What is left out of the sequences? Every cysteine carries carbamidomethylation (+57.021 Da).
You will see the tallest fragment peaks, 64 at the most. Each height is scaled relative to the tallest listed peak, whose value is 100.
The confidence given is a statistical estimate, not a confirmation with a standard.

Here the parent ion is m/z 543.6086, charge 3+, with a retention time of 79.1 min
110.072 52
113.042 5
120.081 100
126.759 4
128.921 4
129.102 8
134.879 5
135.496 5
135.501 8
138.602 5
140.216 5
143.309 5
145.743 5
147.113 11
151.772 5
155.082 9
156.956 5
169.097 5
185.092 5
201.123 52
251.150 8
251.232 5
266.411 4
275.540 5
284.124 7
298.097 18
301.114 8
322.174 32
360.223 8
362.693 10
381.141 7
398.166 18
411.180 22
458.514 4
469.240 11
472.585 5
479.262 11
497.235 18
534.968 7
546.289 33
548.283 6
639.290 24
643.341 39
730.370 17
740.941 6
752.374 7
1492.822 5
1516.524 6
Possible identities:
1) DLIHCLFSPGENVK | almost certain, 99%
PTMs: only the fixed ones
Formula: C72H113N19O22S
Precursor mass error: +0.7 ppm
Share of listed intensity explained: 77%
Bonds covered: 8 of 13
What each peak is: y_1 +K (147.113), y_3 +NV (360.223), y_5 +GE (546.289), y_6 +P (643.341), y_6++ (322.174), y_7 +S (730.370), b_4 (479.262), b_5 +C (639.290), b_6 +L (752.374), y_1-H2O (129.102), a_2 (201.123), internal PG (155.082), internal SP (185.092), internal IH (251.150), internal PGE (284.124), internal HC (298.097), internal GEN (301.114), internal PGEN (398.166), internal IHC (411.180), internal PGENV (497.235), H immonium (110.072), F immonium (120.081)

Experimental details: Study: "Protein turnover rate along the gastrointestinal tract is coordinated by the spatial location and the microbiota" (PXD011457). Sample origin: Mus musculus. Experimental condition: fraction: SAX fraction pH 3. Proteolysis was carried out with trypsin. Note that fragmentation was by HCD.